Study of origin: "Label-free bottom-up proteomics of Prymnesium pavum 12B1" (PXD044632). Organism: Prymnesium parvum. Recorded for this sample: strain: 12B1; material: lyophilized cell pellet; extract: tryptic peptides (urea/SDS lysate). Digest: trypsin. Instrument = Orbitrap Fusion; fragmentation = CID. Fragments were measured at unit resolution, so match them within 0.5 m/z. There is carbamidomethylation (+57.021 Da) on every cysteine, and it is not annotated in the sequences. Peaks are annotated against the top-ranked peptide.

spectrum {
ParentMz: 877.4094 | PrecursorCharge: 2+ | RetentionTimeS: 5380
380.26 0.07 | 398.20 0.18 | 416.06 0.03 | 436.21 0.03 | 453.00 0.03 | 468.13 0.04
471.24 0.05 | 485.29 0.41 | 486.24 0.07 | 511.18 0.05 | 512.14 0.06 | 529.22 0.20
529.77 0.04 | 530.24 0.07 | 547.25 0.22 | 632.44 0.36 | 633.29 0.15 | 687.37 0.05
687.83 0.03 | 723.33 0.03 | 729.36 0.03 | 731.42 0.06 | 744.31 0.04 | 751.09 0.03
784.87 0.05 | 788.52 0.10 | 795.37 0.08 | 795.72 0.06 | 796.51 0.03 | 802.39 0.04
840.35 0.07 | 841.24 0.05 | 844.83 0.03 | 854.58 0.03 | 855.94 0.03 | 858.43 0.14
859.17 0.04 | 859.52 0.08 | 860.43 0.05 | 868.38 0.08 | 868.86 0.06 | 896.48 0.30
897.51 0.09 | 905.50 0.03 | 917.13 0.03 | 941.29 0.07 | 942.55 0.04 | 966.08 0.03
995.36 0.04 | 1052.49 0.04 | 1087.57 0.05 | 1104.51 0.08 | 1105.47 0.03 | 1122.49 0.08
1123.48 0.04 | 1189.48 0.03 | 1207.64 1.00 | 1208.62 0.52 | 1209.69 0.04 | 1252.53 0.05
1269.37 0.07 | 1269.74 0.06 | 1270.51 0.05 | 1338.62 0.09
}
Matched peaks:
y4: 485.29
y5: 632.44
y6: 795.37
y7: 896.48
y10: 1207.64
y11: 1338.62
b5: 547.25
b8: 858.43
b10: 1122.49
b4-18: 398.20
b5-18: 529.22
b8-18: 840.35
b10-18: 1104.51
b11-17: 1252.53
precursor-18^2: 868.38
y4 iso1: 486.24
y5 iso1: 633.29
y7 iso1: 897.51
b10 iso1: 1123.48
y10 iso1: 1208.62
Best match: EGTQMPDVTYFPNVR
Posterior probability: 99%
Calculated mass: 1752.8141 Da | Precursor error: -5.6 ppm | Protein match: Acetoacetate--CoA ligase (AB1Y20_007478, A0AB34IV47) | Organism: Prymnesium parvum | Measured neutral mass: 1752.804 Da